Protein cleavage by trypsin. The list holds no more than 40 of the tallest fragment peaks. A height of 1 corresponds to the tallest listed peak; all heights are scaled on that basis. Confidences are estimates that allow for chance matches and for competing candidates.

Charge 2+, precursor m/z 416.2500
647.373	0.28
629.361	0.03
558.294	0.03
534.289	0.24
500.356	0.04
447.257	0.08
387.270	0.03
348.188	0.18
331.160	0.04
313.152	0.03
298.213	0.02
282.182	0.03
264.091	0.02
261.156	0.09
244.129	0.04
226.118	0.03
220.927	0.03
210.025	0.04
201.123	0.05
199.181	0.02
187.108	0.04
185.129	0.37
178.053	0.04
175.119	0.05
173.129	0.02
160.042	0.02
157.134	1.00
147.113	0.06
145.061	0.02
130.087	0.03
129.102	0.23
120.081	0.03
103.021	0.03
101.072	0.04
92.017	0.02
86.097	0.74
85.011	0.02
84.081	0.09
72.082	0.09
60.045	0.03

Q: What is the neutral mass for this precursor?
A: The neutral mass is 830.485 Da, from (m/z − 1.00728) × 2.

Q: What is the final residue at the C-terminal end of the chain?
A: That is lysine (K).

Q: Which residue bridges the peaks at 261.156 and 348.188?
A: Observed 87.032, residue mass 87.032, matched to serine (S).

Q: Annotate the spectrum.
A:
  60.045 imm. S
  72.082 imm. V
  84.081 imm. K-NH3
  86.097 imm. L/I
  129.102 y1-H2O
  130.087 y1-NH3
  147.113 y1
  157.134 a2
  173.129 int LS-CO
  185.129 b2
  187.108 int SV
  201.123 int LS
  244.129 y2-NH3
  261.156 y2
  298.213 b3
  331.160 y3-NH3
  348.188 y3
  447.257 y4
  534.289 y5
  629.361 y6-H2O
  647.373 y6

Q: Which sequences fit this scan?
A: AILSVSNK
Confidence: 99%